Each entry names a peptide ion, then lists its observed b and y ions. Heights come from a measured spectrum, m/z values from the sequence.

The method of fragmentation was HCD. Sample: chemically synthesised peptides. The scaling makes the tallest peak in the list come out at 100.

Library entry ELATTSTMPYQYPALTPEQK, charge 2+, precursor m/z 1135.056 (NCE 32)
	(243.134, 11) b(2)
	(275.171, 12) y(2)
	(314.171, 8) b(3)
	(404.214, 2) y(3)
	(415.219, 8) b(4)
	(501.267, 100) y(4)
	(516.266, 5) b(5)
	(602.314, 40) y(5)
	(715.398, 10) y(6)
	(717.867, 2) y(12)^2
	(786.436, 2) y(7)
	(835.387, 7) b(8)
	(883.488, 79) y(8)
	(1046.552, 26) y(9)
	(1174.610, 2) y(10)
	(1434.726, 65) y(12)
	(1565.767, 6) y(13)
	(1666.815, 2) y(14)

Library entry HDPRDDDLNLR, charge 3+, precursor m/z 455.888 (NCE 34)
	(175.119, 9) y(1)
	(253.093, 39) b(2)
	(253.627, 1) b(4)^2
	(288.203, 2) y(2)
	(311.141, 1) b(5)^2
	(368.654, 2) b(6)^2
	(402.246, 3) y(3)
	(426.168, 5) b(7)^2
	(482.710, 1) b(8)^2
	(508.760, 2) y(8)^2
	(515.330, 13) y(4)
	(539.731, 2) b(9)^2
	(557.286, 100) y(9)^2
	(596.273, 1) b(10)^2
	(614.799, 1) y(10)^2
	(630.357, 6) y(5)
	(745.384, 3) y(6)
	(851.328, 1) b(7)
	(860.411, 5) y(7)
	(964.412, 1) b(8)
	(1078.455, 1) b(9)

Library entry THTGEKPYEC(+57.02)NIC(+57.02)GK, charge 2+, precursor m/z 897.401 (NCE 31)
	(147.113, 5) y(1)
	(204.134, 17) y(2)
	(239.114, 100) b(2)
	(340.162, 30) b(3)
	(364.165, 65) y(3)
	(397.183, 6) b(4)
	(477.249, 10) y(4)
	(526.226, 29) b(5)
	(591.292, 8) y(5)
	(602.259, 3) b(10)^2
	(634.792, 3) y(10)^2
	(654.321, 29) b(6)
	(659.280, 9) b(11)^2
	(715.822, 6) b(12)^2
	(727.824, 2) y(12)^2
	(751.323, 16) y(6)
	(778.348, 27) y(13)^2
	(795.837, 6) b(13)^2
	(824.348, 4) b(14)^2
	(846.877, 13) y(14)^2
	(880.365, 17) y(7)
	(914.437, 4) b(8)
	(1043.479, 9) b(9)
	(1140.481, 74) y(9)
	(1203.510, 4) b(10)
	(1268.576, 14) y(10)
	(1317.553, 6) b(11)
	(1397.619, 3) y(11)
	(1430.637, 14) b(12)
	(1454.640, 18) y(12)
	(1555.688, 23) y(13)
	(1590.667, 3) b(13)
	(1647.689, 1) b(14)

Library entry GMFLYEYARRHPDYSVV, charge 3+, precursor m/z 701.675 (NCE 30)
	(118.086, 38) y(1)
	(189.069, 20) b(2)
	(217.155, 24) y(2)
	(336.138, 28) b(3)
	(449.222, 4) b(4)
	(679.330, 3) y(6)
	(681.849, 8) y(11)^2
	(712.848, 6) b(11)^2
	(746.371, 17) y(12)^2
	(761.375, 3) b(12)^2
	(818.888, 34) b(13)^2
	(827.902, 87) y(13)^2
	(884.444, 77) y(14)^2
	(900.420, 11) b(14)^2
	(943.936, 59) b(15)^2
	(957.979, 100) y(15)^2
	(993.470, 28) b(16)^2